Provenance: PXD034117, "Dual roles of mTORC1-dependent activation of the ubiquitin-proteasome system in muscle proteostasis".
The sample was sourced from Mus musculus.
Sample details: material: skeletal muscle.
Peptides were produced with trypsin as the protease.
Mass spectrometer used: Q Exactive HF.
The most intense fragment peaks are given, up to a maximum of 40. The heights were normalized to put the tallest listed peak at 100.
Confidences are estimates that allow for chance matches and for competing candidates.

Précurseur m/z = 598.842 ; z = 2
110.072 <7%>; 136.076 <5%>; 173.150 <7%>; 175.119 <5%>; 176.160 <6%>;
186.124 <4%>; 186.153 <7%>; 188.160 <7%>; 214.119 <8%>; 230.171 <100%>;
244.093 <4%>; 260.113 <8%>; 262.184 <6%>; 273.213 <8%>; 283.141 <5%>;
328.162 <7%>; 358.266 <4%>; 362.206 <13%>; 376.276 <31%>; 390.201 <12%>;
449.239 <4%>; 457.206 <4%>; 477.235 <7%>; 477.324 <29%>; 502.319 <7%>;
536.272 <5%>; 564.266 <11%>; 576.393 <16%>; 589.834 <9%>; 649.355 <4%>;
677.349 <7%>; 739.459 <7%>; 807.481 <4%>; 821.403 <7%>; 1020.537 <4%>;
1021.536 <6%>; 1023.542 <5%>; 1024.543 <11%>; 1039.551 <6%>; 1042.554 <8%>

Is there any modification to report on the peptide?
Yes, this peptide has a TMT 6/10/11-plex tag on the N-terminus, carbamidomethylation on C1 and a TMT 6/10/11-plex tag on K7.

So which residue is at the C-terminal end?
K (lysine).

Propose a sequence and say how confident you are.
(tmt)-C(cam)SSVTGK(tmt)
Estimated probability: 90%

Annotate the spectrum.
tag ion = 230.171, y1+ = 376.276, a1+ = 362.206, b1+ = 390.201, b3+ = 564.266, precursor-H2O++ = 589.834, b6+ = 821.403, b2+ = 477.235, a3+ = 536.272, a2+ = 449.239, y6+ = 807.481, y1-H2O+ = 358.266

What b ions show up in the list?
b1, b2, b3 and b6.

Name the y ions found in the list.
y1 and y6.

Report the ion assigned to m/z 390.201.
The ion b1+ accounts for m/z 390.201: the first residue (C), charge 1+.